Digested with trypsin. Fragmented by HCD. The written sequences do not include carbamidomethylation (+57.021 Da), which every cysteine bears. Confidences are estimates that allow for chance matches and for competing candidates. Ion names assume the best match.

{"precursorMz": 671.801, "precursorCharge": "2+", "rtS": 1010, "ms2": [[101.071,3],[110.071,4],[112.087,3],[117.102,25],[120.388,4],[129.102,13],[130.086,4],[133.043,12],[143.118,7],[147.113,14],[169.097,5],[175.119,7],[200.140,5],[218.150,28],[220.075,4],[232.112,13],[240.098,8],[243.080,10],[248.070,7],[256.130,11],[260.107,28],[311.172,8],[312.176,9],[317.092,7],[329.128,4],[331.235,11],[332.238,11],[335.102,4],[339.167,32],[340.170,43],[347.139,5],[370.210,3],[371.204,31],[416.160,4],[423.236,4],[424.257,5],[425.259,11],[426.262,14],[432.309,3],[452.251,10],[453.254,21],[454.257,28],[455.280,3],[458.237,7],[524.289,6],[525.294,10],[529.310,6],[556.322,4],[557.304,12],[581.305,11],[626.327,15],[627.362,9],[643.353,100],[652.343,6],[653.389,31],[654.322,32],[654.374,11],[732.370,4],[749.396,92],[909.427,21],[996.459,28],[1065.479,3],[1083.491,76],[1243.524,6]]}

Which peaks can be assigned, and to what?
| m/z | ion |
|---|---|
| 175.119 | y1 |
| 423.236 | y3 |
| 524.289 | y4 |
| 581.305 | y5 |
| 652.343 | y6 |
| 749.396 | y7 |
| 909.427 | y8 |
| 996.459 | y9 |
| 1083.491 | y10 |
| 1243.524 | y11 |
| 260.107 | b2 |
| 347.139 | b3 |
| 732.370 | y7-NH3 |
| 1065.479 | y10-H2O |
| 329.128 | b3-H2O |
| 416.160 | b4-H2O |
| 232.112 | a2 |
| 317.092 | internal CSS-H2O |
| 335.102 | internal CSS |
| 112.087 | immonium R-NH3 |
| 133.043 | immonium C(cam) |

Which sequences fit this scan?
1. VCSSCPAGTFTR	99%

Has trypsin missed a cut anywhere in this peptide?
No site was missed.

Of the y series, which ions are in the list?
y1, y3, y4, y5, y6, y7, y8, y9, y10 and y11.

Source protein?
Tumor necrosis factor receptor superfamily member 21 (Tnfrsf21, Q9EPU5), residues 87 to 98.